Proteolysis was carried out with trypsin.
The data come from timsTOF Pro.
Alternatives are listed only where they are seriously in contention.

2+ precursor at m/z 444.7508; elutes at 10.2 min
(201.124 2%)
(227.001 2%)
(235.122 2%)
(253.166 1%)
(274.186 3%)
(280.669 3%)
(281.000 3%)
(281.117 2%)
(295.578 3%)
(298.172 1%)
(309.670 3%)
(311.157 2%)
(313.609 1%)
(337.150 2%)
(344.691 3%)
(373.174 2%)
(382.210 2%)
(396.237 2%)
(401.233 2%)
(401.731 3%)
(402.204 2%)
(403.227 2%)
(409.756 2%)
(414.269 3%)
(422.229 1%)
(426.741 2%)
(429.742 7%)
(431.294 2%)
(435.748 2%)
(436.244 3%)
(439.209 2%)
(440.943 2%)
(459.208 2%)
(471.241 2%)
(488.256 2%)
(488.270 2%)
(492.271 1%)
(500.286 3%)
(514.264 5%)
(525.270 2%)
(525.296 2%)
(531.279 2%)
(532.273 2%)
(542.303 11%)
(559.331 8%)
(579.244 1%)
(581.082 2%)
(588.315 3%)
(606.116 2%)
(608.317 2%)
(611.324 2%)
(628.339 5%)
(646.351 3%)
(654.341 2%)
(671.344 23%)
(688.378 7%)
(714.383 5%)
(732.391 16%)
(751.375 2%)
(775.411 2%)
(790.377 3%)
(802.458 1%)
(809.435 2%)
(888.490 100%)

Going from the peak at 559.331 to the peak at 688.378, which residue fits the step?
They sit 129.047 apart, and that matches glutamate (E) (residue mass 129.043).

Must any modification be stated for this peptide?
None to report.

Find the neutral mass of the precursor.
887.487 Da, obtained as 2 × (m/z − 1.00728).

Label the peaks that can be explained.
| m/z | ion |
|---|---|
| 559.331 | y4 |
| 688.378 | y5 |
| 344.691 | y5 2+ |
| 401.233 | y6 2+ |
| 201.124 | b2 |
| 459.208 | b4 |
| 714.383 | b6 |
| 542.303 | y4-NH3 |
| 671.344 | y5-NH3 |
| 435.748 | precursor-H2O 2+ |
| 888.490 | precursor |
| 514.264 | EEVR internal |

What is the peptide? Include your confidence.
SLEEVRR
Match confidence: confident, 98%

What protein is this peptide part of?
Aminopeptidase N (pepN, Q57EC3), residues 848 to 854.

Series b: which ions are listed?
b2, b4 and b6.